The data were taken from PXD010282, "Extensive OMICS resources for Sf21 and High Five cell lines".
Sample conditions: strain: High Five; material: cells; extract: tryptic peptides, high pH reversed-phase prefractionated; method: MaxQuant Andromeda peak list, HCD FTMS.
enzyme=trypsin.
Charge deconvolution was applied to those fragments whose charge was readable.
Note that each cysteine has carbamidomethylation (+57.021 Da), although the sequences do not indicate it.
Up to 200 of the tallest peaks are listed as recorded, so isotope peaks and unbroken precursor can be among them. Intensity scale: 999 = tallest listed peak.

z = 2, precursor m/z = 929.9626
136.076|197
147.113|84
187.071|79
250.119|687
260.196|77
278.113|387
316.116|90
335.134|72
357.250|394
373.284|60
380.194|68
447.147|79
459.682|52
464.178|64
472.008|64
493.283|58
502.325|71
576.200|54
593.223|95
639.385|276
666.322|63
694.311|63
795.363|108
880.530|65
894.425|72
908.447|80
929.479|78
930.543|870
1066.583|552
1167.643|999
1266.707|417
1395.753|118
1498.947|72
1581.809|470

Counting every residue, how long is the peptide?
It has 16 residues.

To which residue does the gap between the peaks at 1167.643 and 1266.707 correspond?
Observed difference: 99.064. Matching residue: valine (V). Residue mass: 99.068.

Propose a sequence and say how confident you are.
  NYGEEVTGEQLHEILK, 99%

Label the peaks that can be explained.
1167.643  y10
250.119  a2
1066.583  y9
1581.809  y14
1266.707  y11
278.113  b2
639.385  y5
136.076  Imm-Y
1395.753  y12
593.223  b5
316.116  int. GEE
147.113  y1
187.071  int. GE
447.147  b4-NH3
260.196  y2
335.134  b3
502.325  y4
380.194  int. LHE
880.530  y7
464.178  b4
373.284  y3
576.200  b5-NH3

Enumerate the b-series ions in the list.
b2, b3, b4 and b5.

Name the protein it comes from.
Glycerol-3-phosphate dehydrogenase (SFRICE_013357, A0A2H1VKH5, Spodoptera frugiperda), residues 678 to 693; the same sequence is also encoded elsewhere (other genes: 2).

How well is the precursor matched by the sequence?
That is an error of -0.1 ppm, since the calculated m/z is 929.9627.

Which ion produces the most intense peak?
What appears at m/z 1167.643 is y10, namely the last 10 residues (TGEQLHEILK), charge 1+.